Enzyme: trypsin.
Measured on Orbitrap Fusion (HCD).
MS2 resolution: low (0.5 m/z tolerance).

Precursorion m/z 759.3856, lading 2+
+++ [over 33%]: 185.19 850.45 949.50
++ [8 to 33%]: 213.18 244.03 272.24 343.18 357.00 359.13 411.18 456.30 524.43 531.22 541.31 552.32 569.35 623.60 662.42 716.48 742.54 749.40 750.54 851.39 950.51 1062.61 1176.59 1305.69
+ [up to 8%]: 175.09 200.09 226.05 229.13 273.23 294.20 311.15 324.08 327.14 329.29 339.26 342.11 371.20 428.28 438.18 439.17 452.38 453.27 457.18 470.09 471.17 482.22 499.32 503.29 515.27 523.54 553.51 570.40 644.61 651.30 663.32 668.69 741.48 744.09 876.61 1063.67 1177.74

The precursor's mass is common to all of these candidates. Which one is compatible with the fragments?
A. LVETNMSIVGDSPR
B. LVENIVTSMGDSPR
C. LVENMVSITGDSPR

The answer is B, LVENIVTSMGDSPR. Matched fragment ions of the b and y series: 8 for A, 16 for B and 10 for C.

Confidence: secure
Interpreted peaks: 175.09 = y(1); 185.19 = a(2); 213.18 = b(2); 272.24 = y(2); 359.13 = y(3); 428.28 = a(4); 438.18 = b(4)-H2O; 439.17 = b(4)-NH3; 456.30 = b(4); 531.22 = y(5); 541.31 = a(5); 552.32 = b(5)-NH3; 553.51 = b(5)-NH3 isotope; 569.35 = b(5); 570.40 = b(5) isotope; 651.30 = b(6)-NH3; 662.42 = y(6); 663.32 = y(6) isotope; 741.48 = a(7); 749.40 = y(7); 850.45 = y(8); 851.39 = y(8) isotope; 949.50 = y(9); 950.51 = y(9) isotope; 1062.61 = y(10); 1063.67 = y(10) isotope; 1176.59 = y(11); 1177.74 = y(11) isotope; 1305.69 = y(12)